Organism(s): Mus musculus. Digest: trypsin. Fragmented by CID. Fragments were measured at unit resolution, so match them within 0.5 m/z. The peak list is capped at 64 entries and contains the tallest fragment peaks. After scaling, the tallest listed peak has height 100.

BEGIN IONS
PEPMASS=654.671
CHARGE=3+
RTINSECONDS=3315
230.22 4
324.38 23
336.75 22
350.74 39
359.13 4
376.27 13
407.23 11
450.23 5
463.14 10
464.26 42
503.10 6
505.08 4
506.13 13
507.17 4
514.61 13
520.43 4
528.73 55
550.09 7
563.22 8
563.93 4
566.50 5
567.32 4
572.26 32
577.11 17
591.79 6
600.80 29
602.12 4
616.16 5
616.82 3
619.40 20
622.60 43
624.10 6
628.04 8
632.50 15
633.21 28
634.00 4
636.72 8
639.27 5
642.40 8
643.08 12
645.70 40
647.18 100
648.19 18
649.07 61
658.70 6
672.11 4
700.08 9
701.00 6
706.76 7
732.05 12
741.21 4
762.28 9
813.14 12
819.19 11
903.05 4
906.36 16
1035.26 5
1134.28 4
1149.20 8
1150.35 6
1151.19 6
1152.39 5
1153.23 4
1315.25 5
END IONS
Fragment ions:
324.38 → y(4) 2+
350.74 → b(3) 2+
376.27 → y(1)
407.23 → b(4) 2+
463.14 → y(2)
464.26 → b(5) 2+
506.13 → b(2)
507.17 → b(2) 13C
528.73 → b(6) 2+
550.09 → y(3)
563.22 → b(7)-H2O 2+
572.26 → b(7) 2+
591.79 → b(8)-H2O 2+
600.80 → b(8) 2+
647.18 → y(4)
648.19 → y(4) 13C
672.11 → a(3)
700.08 → b(3)
706.76 → b(10) 2+
741.21 → b(11)-H2O 2+
762.28 → y(5)
813.14 → b(4)
819.19 → y(6)
906.36 → y(7)
1035.26 → y(8)
1149.20 → y(9)
1150.35 → y(9) 13C
Candidate: [TMT6plex]-EFH[Carbamidomethyl]LNESGDPSSK[TMT6plex]
Match probability: 0.75